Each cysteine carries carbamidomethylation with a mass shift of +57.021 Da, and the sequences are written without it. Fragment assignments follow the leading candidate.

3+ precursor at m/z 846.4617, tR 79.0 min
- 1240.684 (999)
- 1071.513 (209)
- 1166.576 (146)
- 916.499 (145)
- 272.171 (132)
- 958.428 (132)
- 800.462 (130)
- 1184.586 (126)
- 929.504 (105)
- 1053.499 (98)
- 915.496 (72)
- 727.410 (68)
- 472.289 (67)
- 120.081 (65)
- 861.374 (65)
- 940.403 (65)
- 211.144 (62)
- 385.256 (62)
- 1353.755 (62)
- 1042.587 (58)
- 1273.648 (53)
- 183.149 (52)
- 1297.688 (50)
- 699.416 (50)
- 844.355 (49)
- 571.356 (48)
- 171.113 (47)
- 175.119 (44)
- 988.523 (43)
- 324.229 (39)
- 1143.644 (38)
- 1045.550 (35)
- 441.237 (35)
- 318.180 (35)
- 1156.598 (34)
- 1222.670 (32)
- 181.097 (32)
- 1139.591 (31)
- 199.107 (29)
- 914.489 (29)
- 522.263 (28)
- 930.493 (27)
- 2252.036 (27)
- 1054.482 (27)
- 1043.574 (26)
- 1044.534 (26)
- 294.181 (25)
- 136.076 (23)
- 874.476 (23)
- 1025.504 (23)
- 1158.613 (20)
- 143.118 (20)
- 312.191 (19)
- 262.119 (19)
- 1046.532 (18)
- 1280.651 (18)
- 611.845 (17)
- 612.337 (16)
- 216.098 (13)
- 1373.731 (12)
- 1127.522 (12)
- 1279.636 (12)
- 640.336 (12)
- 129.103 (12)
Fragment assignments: 171.113 (int(PT-28)), 175.119 (y1), 181.097 (int(PT-18)), 183.149 (int(PI-28)), 199.107 (int(PT)), 211.144 (int(PI)), 272.171 (y2), 294.181 (int(LPT-18)), 312.191 (int(LPT)), 324.229 (int(PIL)), 385.256 (y3), 441.237 (int(PTLE)), 472.289 (y4), 571.356 (y5), 611.845 (y11-18(2+)), 612.337 (y11-17(2+)), 640.336 (b12-18(2+)), 699.416 (y6), 800.462 (y7), 844.355 (b8-17), 861.374 (b8), 929.504 (y8), 958.428 (b9), 1042.587 (y9), 1053.499 (b10-18), 1054.482 (b10-17), 1071.513 (b10), 1143.644 (y10), 1156.598 (a11), 1166.576 (b11-18), 1184.586 (b11), 1222.670 (y11-18), 1240.684 (y11), 1280.651 (b12-17), 1297.688 (b12), 1353.755 (y12)
Proposed sequence: QMDKEGTAPILLPTLETQVSLPR
Reliability: 99%
PTMs: none
Formula: C111H189N29O36S
Monoisotopic mass: 2536.3571 Da
Precursor error: +2.4 ppm
Share of listed intensity explained: 76%
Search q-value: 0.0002
Source protein: Glycerol-3-phosphate dehydrogenase (Gpo3, Q8MR87)
Residues: 288-310
Observed mass: 2536.363 Da
Order not shown by the fragments: Q1-A8

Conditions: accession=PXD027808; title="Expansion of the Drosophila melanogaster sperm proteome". Species of origin: Drosophila melanogaster. The sample: strain: w1118; material: sperm from seminal vesicles; time: 7 days old; medium: cornmeal medium. Enzymatic digestion was performed using trypsin. What were the spectra measured on? Q Exactive.